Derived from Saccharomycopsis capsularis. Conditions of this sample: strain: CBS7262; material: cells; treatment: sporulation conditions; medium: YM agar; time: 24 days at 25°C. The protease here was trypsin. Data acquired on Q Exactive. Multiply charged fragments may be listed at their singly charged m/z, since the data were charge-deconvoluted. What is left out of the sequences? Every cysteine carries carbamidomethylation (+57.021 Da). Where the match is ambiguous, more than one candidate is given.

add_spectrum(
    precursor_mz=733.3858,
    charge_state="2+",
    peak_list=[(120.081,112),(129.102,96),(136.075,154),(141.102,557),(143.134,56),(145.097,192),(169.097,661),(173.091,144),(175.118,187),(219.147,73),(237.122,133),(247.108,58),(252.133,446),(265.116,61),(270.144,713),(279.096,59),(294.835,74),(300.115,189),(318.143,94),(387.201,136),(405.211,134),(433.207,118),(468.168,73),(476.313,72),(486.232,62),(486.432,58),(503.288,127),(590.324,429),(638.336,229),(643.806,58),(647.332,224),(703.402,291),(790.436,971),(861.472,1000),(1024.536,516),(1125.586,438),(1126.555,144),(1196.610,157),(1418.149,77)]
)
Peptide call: TAPATYASLSTVQR, probability 99%
Modifications: none
Elemental formula: C63H104N18O22
Mass error: -0.1 ppm
From protein: Cub1 protein (DASC09_050310, A0AAV5QSK2)
Order taken from the database: T1-A2, T11-Q13
Peak identities: {"Y immonium": 136.075, "int. AP-28": 141.102, "a2": 145.097, "int. AP": 169.097, "b2": 173.091, "y1": 175.118, "int. TY-28": 237.122, "int. TY-18": 247.108, "b3-18": 252.133, "int. TY": 265.116, "b3": 270.144, "y7-17(2+)": 387.201, "int. PATY": 433.207, "y4": 503.288, "y5": 590.324, "y12-18(2+)": 638.336, "y12(2+)": 647.332, "y6": 703.402, "y7": 790.436, "y8": 861.472, "y9": 1024.536, "y10": 1125.586, "y11": 1196.610}